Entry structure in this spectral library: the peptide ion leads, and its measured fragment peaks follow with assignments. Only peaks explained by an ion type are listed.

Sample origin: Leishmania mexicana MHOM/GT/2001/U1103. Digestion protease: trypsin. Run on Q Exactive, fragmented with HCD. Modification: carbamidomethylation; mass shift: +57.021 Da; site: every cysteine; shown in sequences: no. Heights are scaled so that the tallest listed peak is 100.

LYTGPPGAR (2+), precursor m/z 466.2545
226.120(2.18) <int. PGA>
237.123(1.39) <int. YT-CO>
238.119(1.68) <int. TGP-H2O>
246.157(1.21) <y2>
247.108(15.67) <int. YT-H2O>
249.160(49.73) <a2>
252.133(1.82) <int. GPP>
256.129(1.79) <int. TGP>
265.118(10.41) <int. YT>
277.155(8.21) <b2>
303.178(2.13) <y3>
323.171(1.63) <int. PPGA>
353.182(2.06) <int. TGPP>
383.203(8.66) <y4-NH3>
400.230(26.15) <y4>
480.256(13.54) <y5-NH3>
497.283(30.76) <y5>
537.278(5.08) <y6-NH3>
554.304(41.19) <y6>
637.338(3.80) <y7-H2O>
638.328(7.90) <y7-NH3>
655.352(100.00) <y7>
800.403(5.94) <y8-H2O>
818.413(12.32) <y8>
Estimated confidence: near certain, 99%

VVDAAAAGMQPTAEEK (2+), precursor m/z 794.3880
199.144(14.77) <b2>
214.119(10.07) <int. AAA>
252.134(24.49) <int. PTA-H2O>
258.109(31.88) <int. DAA>
258.145(7.31) <y2-H2O>
260.107(6.14) <int. AGM>
270.146(6.14) <int. PTA>
276.155(11.82) <y2>
285.156(3.86) <int. AAAA>
286.139(18.68) <int. VDA>
302.135(4.64) <int. TAE>
314.171(37.00) <b3>
317.128(5.91) <int. GMQ>
329.146(29.79) <int. DAAA>
357.176(28.32) <int. VDAA>
357.213(2.73) <a4>
385.210(10.97) <b4>
387.187(10.91) <y3-H2O>
388.163(2.76) <int. AGMQ>
399.187(16.09) <int. PTAE>
405.197(7.71) <y3>
438.236(18.80) <b5-H2O>
456.249(9.36) <b5>
476.235(15.45) <y4>
527.285(2.43) <b6>
577.285(6.35) <y5>
656.324(13.58) <y6-H2O>
657.313(2.54) <y6-NH3>
674.335(100.00) <y6>
784.384(6.65) <y7-H2O>
785.369(22.69) <precursor-H2O 2+>
802.400(5.66) <y7>
933.445(5.41) <y8>
990.455(35.52) <y9>
1061.490(23.31) <y10>
1132.531(21.13) <y11>
1203.558(7.58) <y12>
1389.641(6.35) <y14>
Estimated confidence: near certain, 99%

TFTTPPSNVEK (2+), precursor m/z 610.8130
185.092(16.52) <int. PS>
203.103(1.89) <int. TT>
221.128(95.02) <a2>
231.114(1.95) <b2-H2O>
249.123(29.15) <b2>
258.146(3.04) <y2-H2O>
276.157(2.61) <y2>
282.144(2.02) <int. PPS>
299.135(4.28) <int. PSN>
332.161(12.32) <b3-H2O>
350.172(2.33) <b3>
385.707(14.06) <y7 2+>
396.188(9.69) <int. PPSN>
398.204(4.35) <int. PSNV>
489.268(2.81) <y4>
495.255(14.20) <int. PPSNV>
576.297(4.45) <y5>
624.299(8.17) <int. PPSNVE>
673.348(30.10) <y6>
752.394(11.42) <y7-H2O>
753.382(3.59) <y7-NH3>
770.403(100.00) <y7>
871.453(7.81) <y8>
972.498(7.87) <y9>
Estimated confidence: near certain, 99%